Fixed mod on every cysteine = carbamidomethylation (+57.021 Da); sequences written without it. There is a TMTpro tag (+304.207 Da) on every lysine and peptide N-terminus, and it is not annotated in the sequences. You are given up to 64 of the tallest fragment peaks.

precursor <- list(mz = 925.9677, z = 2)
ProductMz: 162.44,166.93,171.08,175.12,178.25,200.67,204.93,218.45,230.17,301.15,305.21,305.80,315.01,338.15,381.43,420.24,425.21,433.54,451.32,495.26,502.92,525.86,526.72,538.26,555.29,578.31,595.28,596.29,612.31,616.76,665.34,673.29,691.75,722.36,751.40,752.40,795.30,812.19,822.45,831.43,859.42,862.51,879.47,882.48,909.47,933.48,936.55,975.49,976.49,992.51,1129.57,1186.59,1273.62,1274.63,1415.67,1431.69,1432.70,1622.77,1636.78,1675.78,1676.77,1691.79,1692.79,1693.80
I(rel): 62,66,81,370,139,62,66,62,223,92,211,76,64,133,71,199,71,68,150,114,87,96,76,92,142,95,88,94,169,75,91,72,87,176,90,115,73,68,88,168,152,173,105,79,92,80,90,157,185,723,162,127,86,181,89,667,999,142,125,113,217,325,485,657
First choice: DGTSGHP[Oxidation]GPIGP[Oxidation]P[Oxidation]GPR
Estimated confidence: possible, 60%
Could also be: DGTSGHP[Oxidation]GPIGPP[Oxidation]GP[Oxidation]R (unlikely, 5%); anything else (unlikely, 35%)
Same sequence; the site is what is uncertain.
Precursor neutral mass: 1849.921 Da
Ion assignments for the leading candidate:
m/z 175.12: y1
m/z 555.29: y5
m/z 612.31: y6
m/z 822.45: y8
m/z 879.47: y9
m/z 992.51: y10
m/z 1129.57: y11
m/z 1186.59: y12
m/z 1273.62: y13
m/z 1431.69: y15
m/z 420.24: b1
m/z 578.31: b3
m/z 665.34: b4
m/z 722.36: b5
m/z 859.42: b6
m/z 425.21: y4-NH3
m/z 538.26: y5-NH3
m/z 595.28: y6-NH3
m/z 975.49: y10-NH3
m/z 831.43: a6
m/z 305.21: cleaved tag
m/z 976.49: y10-NH3 isotope
m/z 1432.70: y15 isotope

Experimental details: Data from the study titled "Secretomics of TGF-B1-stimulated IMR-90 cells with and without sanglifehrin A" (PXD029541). The biological material was derived from Homo sapiens. Conditions of this sample: strain: IMR-90; material: lung fibroblast culture supernatant (secretome); method: TMT multiplexed, Orbitrap Fusion Lumos; extract: tryptic peptides. The peptides result from digestion with trypsin.